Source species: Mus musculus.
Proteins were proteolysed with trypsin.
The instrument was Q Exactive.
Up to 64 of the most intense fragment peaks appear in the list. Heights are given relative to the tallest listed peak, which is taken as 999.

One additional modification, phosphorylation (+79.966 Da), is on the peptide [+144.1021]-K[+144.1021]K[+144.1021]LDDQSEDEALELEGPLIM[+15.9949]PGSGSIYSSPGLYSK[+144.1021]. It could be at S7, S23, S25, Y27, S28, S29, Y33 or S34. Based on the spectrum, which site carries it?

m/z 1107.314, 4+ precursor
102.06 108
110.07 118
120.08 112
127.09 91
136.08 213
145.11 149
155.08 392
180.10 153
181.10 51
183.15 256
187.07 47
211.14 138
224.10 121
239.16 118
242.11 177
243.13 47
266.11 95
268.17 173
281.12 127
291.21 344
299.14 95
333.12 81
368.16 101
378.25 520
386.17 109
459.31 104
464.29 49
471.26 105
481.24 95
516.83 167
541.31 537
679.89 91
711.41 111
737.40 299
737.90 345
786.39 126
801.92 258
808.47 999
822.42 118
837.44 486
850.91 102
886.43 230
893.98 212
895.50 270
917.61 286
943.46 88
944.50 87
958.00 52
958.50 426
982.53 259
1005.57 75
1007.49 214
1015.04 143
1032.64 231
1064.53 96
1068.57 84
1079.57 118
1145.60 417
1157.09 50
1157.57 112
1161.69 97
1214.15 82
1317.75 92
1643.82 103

What is seen for b9²⁺ at 786.39, b11²⁺ at 886.43 and b13²⁺ at 1007.49 fits S7 and does not fit S23. b9²⁺ at 786.39, b11²⁺ at 886.43 and b13²⁺ at 1007.49 can be explained by S7 but not by S25. Ion evidence (b11²⁺ at 886.43, b13²⁺ at 1007.49 and y9 at 1145.60) fits S7, not Y27. Result: site S7, [+144.1021]-K[+144.1021]K[+144.1021]LDDQS[+79.9663]EDEALELEGPLIM[+15.9949]PGSGSIYSSPGLYSK[+144.1021].

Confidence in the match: 0.99
Matched peaks: 291.21 y1 +K[+144.1021], 378.25 y2 +S, 541.31 y3 +Y, 711.41 y5 +GL, 808.47 y6 +P, 895.50 y7 +S, 982.53 y8 +S, 1145.60 y9 +Y, 1643.82 y15, 822.42 y15²⁺, 917.61 b4, 459.31 b4²⁺, 1032.64 b5 +D, 516.83 b5²⁺, 786.39 b9²⁺, 850.91 b10²⁺ +E, 886.43 b11²⁺ +A, 1007.49 b13²⁺ +LE, 943.46 y17-H2O²⁺, 679.89 b8-H3PO4²⁺, 737.40 b9-H3PO4²⁺, 801.92 b10-H3PO4²⁺, 837.44 b11-H3PO4²⁺, 893.98 b12-H3PO4²⁺, 958.50 b13-H3PO4²⁺, 1015.04 b14-H3PO4²⁺, 1079.57 b15-H3PO4²⁺, 127.09 GP-CO internal, 155.08 GP internal, 183.15 PL-CO internal, 187.07 EG internal, 211.14 PL internal, 224.10 PGS-H2O internal, 242.11 PGS internal, 243.13 LE internal, 268.17 GPL internal, 299.14 PGSG internal, 386.17 PGSGS internal, 471.26 PLIM[+15.9949] internal, 102.06 imm. E, 136.08 imm. Y, 145.11 cleaved tag, 737.90 b9-H3PO4²⁺+i